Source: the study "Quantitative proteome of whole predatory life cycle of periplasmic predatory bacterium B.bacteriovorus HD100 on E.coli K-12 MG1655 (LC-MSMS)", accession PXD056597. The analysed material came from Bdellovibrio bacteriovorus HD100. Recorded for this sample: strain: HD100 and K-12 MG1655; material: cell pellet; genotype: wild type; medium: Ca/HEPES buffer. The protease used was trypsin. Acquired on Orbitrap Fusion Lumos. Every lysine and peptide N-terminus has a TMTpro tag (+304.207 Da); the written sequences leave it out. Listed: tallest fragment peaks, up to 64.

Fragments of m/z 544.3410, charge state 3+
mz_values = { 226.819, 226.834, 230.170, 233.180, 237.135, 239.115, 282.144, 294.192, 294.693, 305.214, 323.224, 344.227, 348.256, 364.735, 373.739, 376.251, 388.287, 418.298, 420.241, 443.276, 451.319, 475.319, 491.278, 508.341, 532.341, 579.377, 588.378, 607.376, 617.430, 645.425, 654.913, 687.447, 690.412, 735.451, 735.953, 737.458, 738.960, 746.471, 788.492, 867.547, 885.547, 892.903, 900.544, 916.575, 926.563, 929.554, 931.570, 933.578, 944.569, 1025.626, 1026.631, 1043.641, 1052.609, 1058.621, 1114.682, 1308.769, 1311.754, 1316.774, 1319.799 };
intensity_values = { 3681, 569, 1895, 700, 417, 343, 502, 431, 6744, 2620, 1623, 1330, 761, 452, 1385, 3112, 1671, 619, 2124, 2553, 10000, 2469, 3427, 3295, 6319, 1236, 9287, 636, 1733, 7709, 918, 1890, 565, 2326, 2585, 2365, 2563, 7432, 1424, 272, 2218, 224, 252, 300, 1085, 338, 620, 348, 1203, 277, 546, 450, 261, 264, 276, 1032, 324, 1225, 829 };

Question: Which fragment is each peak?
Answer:
* 451.319 = y1
* 588.378 = y2
* 294.693 = y2(2+)
* 687.447 = y3
* 344.227 = y3(2+)
* 788.492 = y4
* 885.547 = y5
* 443.276 = y5(2+)
* 376.251 = b1
* 475.319 = b2
* 532.341 = b3
* 645.425 = b4
* 746.471 = b5
* 944.569 = b7
* 1043.641 = b8
* 926.563 = b7-H2O
* 1025.626 = b8-H2O
* 348.256 = a1
* 617.430 = a4
* 916.575 = a7
* 237.135 = internal VH
* 305.214 = whole tag

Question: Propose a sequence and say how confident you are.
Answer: AVGLTPTVHK [99%]

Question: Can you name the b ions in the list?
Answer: b1, b2, b3, b4, b5, b7 and b8.

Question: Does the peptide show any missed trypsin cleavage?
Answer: Zero.

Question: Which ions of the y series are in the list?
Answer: y1, y2, y3, y4 and y5.